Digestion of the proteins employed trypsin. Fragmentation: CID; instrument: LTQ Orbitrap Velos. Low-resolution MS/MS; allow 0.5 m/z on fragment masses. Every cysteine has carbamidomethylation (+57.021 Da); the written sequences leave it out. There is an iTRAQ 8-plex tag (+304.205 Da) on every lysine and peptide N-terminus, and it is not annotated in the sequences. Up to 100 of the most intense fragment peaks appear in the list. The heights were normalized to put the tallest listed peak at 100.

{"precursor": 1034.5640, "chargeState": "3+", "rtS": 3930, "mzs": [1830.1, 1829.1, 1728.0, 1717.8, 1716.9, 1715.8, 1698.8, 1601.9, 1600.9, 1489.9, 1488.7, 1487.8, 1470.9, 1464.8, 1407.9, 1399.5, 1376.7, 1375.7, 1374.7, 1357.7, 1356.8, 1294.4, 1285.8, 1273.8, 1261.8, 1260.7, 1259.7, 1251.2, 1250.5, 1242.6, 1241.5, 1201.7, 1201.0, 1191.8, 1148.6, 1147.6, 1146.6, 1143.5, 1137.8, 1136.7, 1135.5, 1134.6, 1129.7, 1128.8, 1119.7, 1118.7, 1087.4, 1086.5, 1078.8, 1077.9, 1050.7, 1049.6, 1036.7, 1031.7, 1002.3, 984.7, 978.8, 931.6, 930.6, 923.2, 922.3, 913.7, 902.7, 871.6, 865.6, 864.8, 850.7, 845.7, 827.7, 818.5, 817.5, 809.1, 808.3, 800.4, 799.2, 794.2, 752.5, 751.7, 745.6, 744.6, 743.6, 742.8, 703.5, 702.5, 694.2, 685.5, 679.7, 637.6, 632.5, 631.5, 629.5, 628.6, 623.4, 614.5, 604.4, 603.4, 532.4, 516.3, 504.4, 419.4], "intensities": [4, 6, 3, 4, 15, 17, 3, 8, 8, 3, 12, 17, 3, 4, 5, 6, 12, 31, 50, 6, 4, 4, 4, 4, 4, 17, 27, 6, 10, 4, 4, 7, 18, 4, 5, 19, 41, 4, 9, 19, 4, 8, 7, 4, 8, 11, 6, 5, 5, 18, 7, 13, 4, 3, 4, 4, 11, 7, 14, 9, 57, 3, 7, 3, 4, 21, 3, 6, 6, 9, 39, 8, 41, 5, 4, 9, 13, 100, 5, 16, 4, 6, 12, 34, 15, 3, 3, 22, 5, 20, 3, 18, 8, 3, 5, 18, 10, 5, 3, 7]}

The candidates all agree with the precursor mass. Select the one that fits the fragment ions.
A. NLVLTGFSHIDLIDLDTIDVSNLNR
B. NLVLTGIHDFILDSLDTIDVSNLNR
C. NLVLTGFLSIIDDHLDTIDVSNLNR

NLVLTGFSHIDLIDLDTIDVSNLNR, labeled A. For the b and y ions, the match counts are 38 for A, 23 for B and 24 for C.

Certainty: 99%
Peak assignments: 419.4 b1; 504.4 a2; 516.3 y4; 532.4 b2; 603.4 y5; 604.4 y5 isotope; 614.5 b3-NH3; 628.6 b9-H2O^2+; 631.5 b3; 632.5 b3 isotope; 637.6 b9^2+; 694.2 b10^2+; 702.5 y6; 703.5 y6 isotope; 744.6 y13^2+ or b4; 751.7 b11^2+; 800.4 y7-NH3; 808.3 b12^2+; 817.5 y7; 818.5 y7 isotope; 827.7 b5-H2O; 845.7 b5; 864.8 b13^2+; 902.7 b6; 922.3 b14^2+; 930.6 y8; 931.6 y8 isotope; 978.8 b15^2+; 1049.6 b7; 1050.7 b7 isotope; 1077.9 b17-H2O^2+; 1118.7 b8-H2O; 1136.7 b8; 1137.8 b8 isotope; 1146.6 y10; 1147.6 y10 isotope; 1201.0 b19^2+; 1250.5 b20^2+; 1259.7 y11; 1260.7 y11 isotope; 1273.8 b9; 1285.8 y23^2+; 1356.8 y12-H2O; 1357.7 y12-NH3; 1374.7 y12; 1375.7 y12 isotope; 1487.8 y13; 1488.7 y13 isotope; 1600.9 y14; 1601.9 y14 isotope; 1715.8 y15; 1716.9 y15 isotope; 1728.0 b13; 1829.1 y16; 1830.1 y16 isotope